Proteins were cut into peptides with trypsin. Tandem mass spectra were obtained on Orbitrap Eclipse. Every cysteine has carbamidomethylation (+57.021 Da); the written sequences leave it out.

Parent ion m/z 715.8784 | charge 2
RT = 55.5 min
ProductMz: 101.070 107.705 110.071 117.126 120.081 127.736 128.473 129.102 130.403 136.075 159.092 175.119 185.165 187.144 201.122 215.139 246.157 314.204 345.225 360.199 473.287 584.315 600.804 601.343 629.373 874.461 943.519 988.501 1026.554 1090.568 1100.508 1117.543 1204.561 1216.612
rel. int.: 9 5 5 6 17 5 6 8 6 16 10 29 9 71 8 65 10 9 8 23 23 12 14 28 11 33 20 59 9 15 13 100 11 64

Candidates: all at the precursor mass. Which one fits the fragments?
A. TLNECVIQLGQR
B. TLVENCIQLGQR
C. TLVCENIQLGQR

B - TLVENCIQLGQR. Ion matches (b and y): 6 for A, 10 for B and 8 for C.

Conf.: 99%
What each peak is: immonium Q = 101.070; y1 = 175.119; a2 = 187.144; b2 = 215.139; b3 = 314.204; y3 = 360.199; y4 = 473.287; y5-NH3 = 584.315; y5 = 601.343; y7 = 874.461; y8 = 988.501; y9-NH3 = 1100.508; y9 = 1117.543; y10 = 1216.612